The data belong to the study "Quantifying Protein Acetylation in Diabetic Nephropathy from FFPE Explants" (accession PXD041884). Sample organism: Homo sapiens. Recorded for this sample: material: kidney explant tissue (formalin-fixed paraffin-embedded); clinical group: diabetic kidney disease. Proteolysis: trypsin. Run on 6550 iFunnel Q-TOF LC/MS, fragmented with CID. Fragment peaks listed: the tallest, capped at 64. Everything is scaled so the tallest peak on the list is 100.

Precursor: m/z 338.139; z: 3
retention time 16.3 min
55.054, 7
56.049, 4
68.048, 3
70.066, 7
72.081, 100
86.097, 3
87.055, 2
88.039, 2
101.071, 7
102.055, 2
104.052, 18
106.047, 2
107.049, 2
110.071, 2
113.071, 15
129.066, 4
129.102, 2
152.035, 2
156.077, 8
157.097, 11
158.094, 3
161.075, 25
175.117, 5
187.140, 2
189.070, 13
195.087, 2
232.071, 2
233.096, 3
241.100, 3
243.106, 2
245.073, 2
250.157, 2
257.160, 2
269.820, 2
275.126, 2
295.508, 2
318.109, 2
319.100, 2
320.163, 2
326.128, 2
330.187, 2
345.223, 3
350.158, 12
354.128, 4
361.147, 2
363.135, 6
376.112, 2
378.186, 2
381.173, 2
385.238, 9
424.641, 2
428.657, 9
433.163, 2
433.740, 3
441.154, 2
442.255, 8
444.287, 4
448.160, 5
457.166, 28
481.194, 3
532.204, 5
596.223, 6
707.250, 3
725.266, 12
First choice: VGMEDMGHH
Assignment confidence: 99%
Other possibilities: none close
Mods: none; Calculated monoisotopic mass: 1011.3902 Da; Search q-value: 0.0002; Neutral mass: 1011.395 Da
Peaks accounted for: 72.081 [imm V]; 457.166 [y8^2]; 161.075 [int. GM-CO]; 104.052 [imm M]; 189.070 [int. GM]; 350.158 [y3]; 725.266 [y6]; 157.097 [b2]; 428.657 [y7^2]; 156.077 [y1]; 596.223 [y5]; 363.135 [y6^2]; 532.204 [b5]; 448.160 [y8-H2O^2]; 354.128 [y6-H2O^2]; 241.100 [y4^2]; 481.194 [y4]; 707.250 [y6-H2O]; 318.109 [int. GME]; 275.126 [y2-H2O]; 102.055 [imm E]; 88.039 [imm D]; 129.102 [a2]; 195.087 [int. GH]; 110.071 [imm H]; 326.128 [int. MGH]; 441.154 [int. DMGH]